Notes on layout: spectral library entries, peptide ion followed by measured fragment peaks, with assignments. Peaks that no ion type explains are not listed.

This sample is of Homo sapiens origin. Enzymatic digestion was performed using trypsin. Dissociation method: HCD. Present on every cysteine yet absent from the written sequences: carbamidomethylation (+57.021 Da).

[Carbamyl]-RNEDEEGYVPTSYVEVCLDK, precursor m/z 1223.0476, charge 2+
<pre>
130.086 ... 121 [y_1-NH3+]
133.043 ... 93 [imm C(cam)]
136.076 ... 175 [imm Y]
147.113 ... 234 [y_1+]
200.114 ... 115 [b_1+]
229.118 ... 126 [int(VE)]
260.106 ... 128 [int(VC)]
262.139 ... 500 [y_2+]
268.129 ... 170 [int(PTS-H2O)]
286.139 ... 87 [int(PTS)]
371.137 ... 97 [int(EVC-H2O)]
375.223 ... 337 [y_3+]
389.148 ... 332 [int(EVC)]
449.201 ... 138 [int(EGYV)]
535.253 ... 864 [y_4+]
541.200 ... 236 [b_4-NH3+]
548.271 ... 199 [int(PTSYV)]
558.225 ... 294 [b_4+]
634.322 ... 469 [y_5+]
670.243 ... 86 [b_5-NH3+]
677.313 ... 324 [int(PTSYVE)]
763.364 ... 324 [y_6+]
799.282 ... 130 [b_6-NH3+]
816.311 ... 112 [b_6+]
862.434 ... 172 [y_7+]
1019.368 ... 266 [b_8-NH3+]
1025.492 ... 114 [y_8+]
1036.394 ... 368 [b_8+]
1107.468 ... 453 [a_9+]
1118.437 ... 605 [b_9-NH3+]
1135.463 ... 999 [b_9+]
1214.532 ... 320 [p-NH3++]
1310.627 ... 720 [y_11+]
1409.693 ... 87 [y_12+]
1566.636 ... 107 [b_13-NH3+]
1583.664 ... 86 [b_13+]
1794.741 ... 254 [b_15-NH3+]
1811.766 ... 125 [b_15+]
</pre>
Confidence: near certain, 99%

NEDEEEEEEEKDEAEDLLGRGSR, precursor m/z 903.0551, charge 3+
<pre>
102.055 ... 612 [imm E]
175.118 ... 254 [y_1+]
216.097 ... 856 [a_2+]
226.082 ... 528 [b_2-H2O+]
241.082 ... 304 [int(EE-H2O)]
244.092 ... 973 [b_2+]
245.076 ... 399 [int(ED)]
258.144 ... 276 [int(EK)]
259.092 ... 280 [int(EE)]
342.093 ... 321 [b_3-NH3+]
359.119 ... 482 [b_3+]
379.735 ... 398 [y_7++]
601.810 ... 628 [y_11++]
659.321 ... 390 [y_12++]
723.371 ... 573 [y_13++]
758.464 ... 545 [y_7+]
787.894 ... 593 [y_14++]
852.410 ... 831 [y_15++]
897.382 ... 328 [p-NH3+++]
907.930 ... 298 [y_16-H2O++]
916.935 ... 897 [y_16++]
972.448 ... 292 [y_17-H2O++]
972.949 ... 450 [y_17-NH3++]
981.456 ... 645 [y_17++]
1036.968 ... 395 [y_18-H2O++]
1045.982 ... 759 [y_18++]
1101.487 ... 352 [y_19-H2O++]
1110.498 ... 994 [y_19++]
1166.011 ... 426 [y_20-H2O++]
1175.027 ... 629 [y_20++]
1224.024 ... 410 [y_21-NH3++]
1232.531 ... 999 [y_21++]
</pre>
Confidence: near certain, 99%